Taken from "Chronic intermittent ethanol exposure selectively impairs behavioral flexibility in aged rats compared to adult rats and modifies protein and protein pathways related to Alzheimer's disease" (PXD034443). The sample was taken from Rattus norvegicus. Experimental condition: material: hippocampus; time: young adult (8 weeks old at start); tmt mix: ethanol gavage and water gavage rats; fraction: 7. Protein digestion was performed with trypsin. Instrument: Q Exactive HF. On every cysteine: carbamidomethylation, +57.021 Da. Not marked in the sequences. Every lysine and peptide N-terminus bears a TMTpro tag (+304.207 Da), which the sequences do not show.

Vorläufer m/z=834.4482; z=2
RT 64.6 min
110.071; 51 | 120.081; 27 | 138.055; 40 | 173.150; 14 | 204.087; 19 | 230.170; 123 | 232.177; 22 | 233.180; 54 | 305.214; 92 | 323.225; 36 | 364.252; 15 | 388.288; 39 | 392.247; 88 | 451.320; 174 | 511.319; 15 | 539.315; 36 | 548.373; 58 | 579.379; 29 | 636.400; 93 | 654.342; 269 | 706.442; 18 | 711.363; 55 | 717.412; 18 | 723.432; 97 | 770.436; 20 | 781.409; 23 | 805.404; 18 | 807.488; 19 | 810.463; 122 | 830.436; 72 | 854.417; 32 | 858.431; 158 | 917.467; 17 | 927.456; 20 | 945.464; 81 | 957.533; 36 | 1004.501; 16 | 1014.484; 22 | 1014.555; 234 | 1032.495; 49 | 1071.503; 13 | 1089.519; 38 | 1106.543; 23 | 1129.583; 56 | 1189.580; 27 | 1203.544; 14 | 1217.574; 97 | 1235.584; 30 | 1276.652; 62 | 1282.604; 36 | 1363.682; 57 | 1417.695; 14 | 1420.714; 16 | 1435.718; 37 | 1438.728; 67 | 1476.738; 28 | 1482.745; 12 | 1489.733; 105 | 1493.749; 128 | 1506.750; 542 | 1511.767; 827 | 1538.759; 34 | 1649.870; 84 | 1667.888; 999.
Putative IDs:
* SFDGFSSGQK | almost certain
Modified residues: only the fixed ones | Theoretical neutral mass: 1666.8812 Da | Error: +0.4 ppm | Share of listed intensity explained: 54% | Protein match: Heme-binding protein 2 (Hebp2, A6JPA3) | Position in protein: 139-148 | Measured neutral mass: 1666.882 Da | Order not shown by the fragments: none
Marked peaks:
110.071; 51 = none | 120.081; 27 = immonium F | 138.055; 40 = none | 173.150; 14 = none | 204.087; 19 = none | 230.170; 123 = none | 232.177; 22 = none | 233.180; 54 = none | 305.214; 92 = intact tag | 323.225; 36 = none | 364.252; 15 = a1+ | 388.288; 39 = none | 392.247; 88 = b1+ | 451.320; 174 = y1+ | 511.319; 15 = a2+ | 539.315; 36 = b2+ | 548.373; 58 = none | 579.379; 29 = y2+ | 636.400; 93 = y3+ | 654.342; 269 = b3+ | 706.442; 18 = none | 711.363; 55 = b4+ | 717.412; 18 = none | 723.432; 97 = y4+ | 770.436; 20 = none | 781.409; 23 = none | 805.404; 18 = none | 807.488; 19 = none | 810.463; 122 = y5+ | 830.436; 72 = a5+ | 854.417; 32 = none | 858.431; 158 = b5+ | 917.467; 17 = a6+ | 927.456; 20 = b6-H2O+ | 945.464; 81 = b6+ | 957.533; 36 = y6+ | 1004.501; 16 = a7+ | 1014.484; 22 = b7-H2O+ | 1014.555; 234 = y7+ | 1032.495; 49 = b7+ | 1071.503; 13 = b8-H2O+ | 1089.519; 38 = b8+ | 1106.543; 23 = none | 1129.583; 56 = y8+ | 1189.580; 27 = a9+ | 1203.544; 14 = none | 1217.574; 97 = b9+ | 1235.584; 30 = none | 1276.652; 62 = y9+ | 1282.604; 36 = none | 1363.682; 57 = none | 1417.695; 14 = none | 1420.714; 16 = none | 1435.718; 37 = none | 1438.728; 67 = none | 1476.738; 28 = none | 1482.745; 12 = none | 1489.733; 105 = none | 1493.749; 128 = none | 1506.750; 542 = none | 1511.767; 827 = none | 1538.759; 34 = none | 1649.870; 84 = none | 1667.888; 999 = precursor+.